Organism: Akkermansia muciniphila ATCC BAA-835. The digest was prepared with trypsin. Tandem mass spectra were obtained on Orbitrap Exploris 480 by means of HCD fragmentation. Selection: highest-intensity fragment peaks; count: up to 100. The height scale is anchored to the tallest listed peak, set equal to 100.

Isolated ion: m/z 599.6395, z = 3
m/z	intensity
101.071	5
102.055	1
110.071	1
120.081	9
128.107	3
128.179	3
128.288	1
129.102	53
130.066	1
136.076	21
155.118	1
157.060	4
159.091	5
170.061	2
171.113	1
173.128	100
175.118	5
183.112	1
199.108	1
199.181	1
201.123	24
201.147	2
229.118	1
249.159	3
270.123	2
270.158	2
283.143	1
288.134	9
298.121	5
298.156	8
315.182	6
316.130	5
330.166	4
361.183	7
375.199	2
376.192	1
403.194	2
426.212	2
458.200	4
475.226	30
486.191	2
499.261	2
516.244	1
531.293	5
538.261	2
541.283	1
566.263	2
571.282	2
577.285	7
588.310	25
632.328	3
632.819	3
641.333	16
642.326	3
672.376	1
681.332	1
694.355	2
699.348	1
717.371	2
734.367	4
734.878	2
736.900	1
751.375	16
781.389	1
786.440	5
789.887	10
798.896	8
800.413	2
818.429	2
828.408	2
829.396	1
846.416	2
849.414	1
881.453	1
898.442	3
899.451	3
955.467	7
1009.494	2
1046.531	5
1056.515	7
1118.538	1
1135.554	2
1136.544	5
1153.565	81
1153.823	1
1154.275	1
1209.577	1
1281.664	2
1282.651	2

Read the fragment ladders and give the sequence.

With m/z 599.6395 and charge 3+, the precursor has a neutral mass of 1795.897 Da.

Starting from water plus a proton (19.018), the y series reads from the C-terminus:
y1 175.118: +156.100 = R
y 361.183: +186.065 = a gap, perhaps W, or A + D, or E + G
y 475.226: +114.043 = N
y 588.310: +113.084 = L/I
y 751.375: +163.065 = Y
y 898.442: +147.067 = F
y 955.467: +57.025 = G
y 1056.515: +101.048 = T
y 1153.565: +97.050 = P
y 1281.664: +128.099 = K
From: last y ion; to: whole peptide (MH+); difference: 515.24 = a gap that this step does not resolve

b ladder, starting at 1.007 for a proton, read from the N-terminus:
b2 201.123: +200.116 = a gap, perhaps L/I + S, or T + V
b3 330.166: +129.043 = E
b4 516.244: +186.078 = W
b 899.451: +383.207 = a gap that this step does not resolve
b 1046.531: +147.080 = F

Sequence with mass gaps: <gap 200.116>EWKPTGFYLN<gap 186.065>R. Each L may be isoleucine.

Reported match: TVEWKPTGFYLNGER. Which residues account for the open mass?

TV accounts for the 200.116 gap (calc. 200.116).
GE accounts for the 186.065 gap (calc. 186.064).
Total: 1795.889 Da calculated, 1795.897 Da from the precursor.

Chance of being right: 0.99
Assigned peaks: 175.118 (y1); 361.183 (y3); 475.226 (y4); 588.310 (y5); 751.375 (y6); 376.192 (y6++); 898.442 (y7); 955.467 (y8); 1056.515 (y9); 1153.565 (y10); 577.285 (y10++); 1281.664 (y11); 641.333 (y11++); 734.367 (y12++); 798.896 (y13++); 201.123 (b2); 330.166 (b3); 516.244 (b4); 899.451 (b8); 1046.531 (b9); 458.200 (y4-NH3); 571.282 (y5-NH3); 1135.554 (y10-H2O); 1136.544 (y10-NH3); 632.328 (y11-H2O++); 632.819 (y11-NH3++); 789.887 (y13-H2O++); 183.112 (b2-H2O); 881.453 (b8-H2O); 173.128 (a2); 171.113 (int PT-CO); 199.108 (int PT); 229.118 (int VE); 288.134 (int EW-CO); 298.121 (int EW-H2O); 315.182 (int WK); 316.130 (int EW); 403.194 (int PTGF); 566.263 (int PTGFY); 102.055 (imm(E)); 120.081 (imm(F)); 136.076 (imm(Y)); 159.091 (imm(W))